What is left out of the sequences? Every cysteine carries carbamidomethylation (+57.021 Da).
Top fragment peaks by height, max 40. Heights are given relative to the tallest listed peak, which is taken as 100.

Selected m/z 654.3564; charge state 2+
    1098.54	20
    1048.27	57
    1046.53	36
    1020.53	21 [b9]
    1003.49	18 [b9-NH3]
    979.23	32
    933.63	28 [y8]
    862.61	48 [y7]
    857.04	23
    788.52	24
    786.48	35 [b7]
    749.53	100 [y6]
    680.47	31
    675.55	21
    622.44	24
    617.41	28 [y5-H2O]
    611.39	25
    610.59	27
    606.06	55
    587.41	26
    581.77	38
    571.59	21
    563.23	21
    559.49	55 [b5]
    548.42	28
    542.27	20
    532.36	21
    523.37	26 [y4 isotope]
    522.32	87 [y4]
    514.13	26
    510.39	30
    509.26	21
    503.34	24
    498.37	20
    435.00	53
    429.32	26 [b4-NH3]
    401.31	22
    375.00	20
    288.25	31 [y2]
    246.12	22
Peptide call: FLNALNLSM[Oxidation]IR - 90%
Elemental formula: C58H98N16O16S
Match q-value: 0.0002
Precursor neutral mass: 1306.698 Da

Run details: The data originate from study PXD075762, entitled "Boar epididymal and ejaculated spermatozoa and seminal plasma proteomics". The biological source of the sample is Sus scrofa domesticus. Recorded for this sample: strain: Pietrain; material: epididymal spermatozoa; health: mature fertile; fraction: gel band 19; extract: SDS extraction, SDS-PAGE in-gel tryptic digest. The digestion used trypsin. Spectra were recorded on LTQ Orbitrap Velos using CID fragmentation. MS2 resolution: low (0.5 m/z tolerance).